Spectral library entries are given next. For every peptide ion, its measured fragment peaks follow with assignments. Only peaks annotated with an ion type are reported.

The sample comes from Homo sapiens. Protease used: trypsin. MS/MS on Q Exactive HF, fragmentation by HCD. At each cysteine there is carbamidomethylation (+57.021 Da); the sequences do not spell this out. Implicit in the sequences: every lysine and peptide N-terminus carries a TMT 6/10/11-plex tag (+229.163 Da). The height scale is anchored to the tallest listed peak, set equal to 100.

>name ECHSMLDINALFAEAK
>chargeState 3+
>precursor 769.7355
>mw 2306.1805
Peak m/z | int | label
:--- | :--- | :---
110.072 | 18 | H immonium
120.081 | 30 | F immonium
185.127 | 4 | int. AL
186.087 | 5 | int. NA
201.123 | 7 | int. LD-CO
219.080 | 5 | int. SM
228.134 | 5 | int. IN
229.118 | 5 | int. LD
230.170 | 59 | tag ion
299.172 | 7 | int. INA
328.655 | 18 | b3 2+
359.213 | 7 | b1
360.159 | 4 | int. MLD
363.165 | 34 | b4-H2O 2+
372.171 | 59 | b4 2+
376.276 | 63 | y1
428.686 | 25 | b5-H2O 2+
437.691 | 23 | b5 2+
447.313 | 37 | y2
491.249 | 7 | a2
494.233 | 12 | b6 2+
519.244 | 14 | b2
542.742 | 12 | b7-H2O 2+
551.747 | 100 | b7 2+
558.346 | 6 | y3-H2O
576.356 | 24 | y3
608.288 | 7 | b8 2+
628.308 | 8 | a3
647.393 | 38 | y4
656.303 | 24 | b3
665.310 | 15 | b9 2+
700.829 | 10 | b10 2+
701.331 | 10 | b10 2+ M+1
715.336 | 11 | a4
725.325 | 4 | b4-H2O
743.334 | 17 | b4
794.461 | 30 | y5
874.376 | 11 | b5
907.545 | 8 | y6
987.459 | 7 | b6
1102.486 | 15 | b7
END
Match probability: 99%

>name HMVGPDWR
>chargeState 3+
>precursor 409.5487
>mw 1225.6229
Peak m/z | int | label
:--- | :--- | :---
110.072 | 23 | H immonium
112.087 | 4 | R-NH3 immonium
155.082 | 5 | int. GP
157.109 | 3 | y1-H2O
158.092 | 8 | y1-NH3
159.092 | 13 | W immonium
175.119 | 31 | y1
184.118 | 7 | b1 2+
213.087 | 7 | int. PD
230.170 | 70 | tag ion
270.108 | 8 | int. GPD
287.143 | 3 | y4 2+
339.234 | 28 | a1
344.172 | 10 | y2-NH3
361.198 | 87 | y2
367.229 | 100 | b1
459.199 | 3 | y3-NH3
470.275 | 6 | a2
476.225 | 9 | y3
498.270 | 21 | b2
613.273 | 3 | y5-NH3
630.299 | 15 | y5
729.368 | 3 | y6
END
Match probability: 99%

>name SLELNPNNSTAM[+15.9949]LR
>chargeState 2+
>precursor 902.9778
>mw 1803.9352
Peak m/z | int | label
:--- | :--- | :---
112.087 | 5 | R-NH3 immonium
158.092 | 13 | y1-NH3
175.119 | 41 | y1
212.103 | 11 | int. NP
230.170 | 100 | tag ion
271.176 | 6 | y2-NH3
288.203 | 14 | y2
289.207 | 18 | a1
317.202 | 51 | b1
326.146 | 9 | int. NPN
371.240 | 5 | y3-CH4SO
402.291 | 14 | a2
412.276 | 5 | b2-H2O
430.286 | 33 | b2
442.276 | 7 | y4-CH4SO
531.334 | 28 | a3
559.329 | 97 | b3
644.418 | 10 | a4
672.413 | 38 | b4
758.462 | 12 | a5
786.456 | 72 | b5
858.443 | 5 | y8-CH4SO
870.975 | 21 | precursor-CH4SO 2+
955.496 | 38 | y9-CH4SO
997.555 | 7 | b7
1069.538 | 23 | y10-CH4SO
1111.593 | 6 | b8
1182.620 | 14 | y11-CH4SO
1311.664 | 8 | y12-CH4SO
1312.666 | 8 | y12-CH4SO M+1
END
Match probability: 99%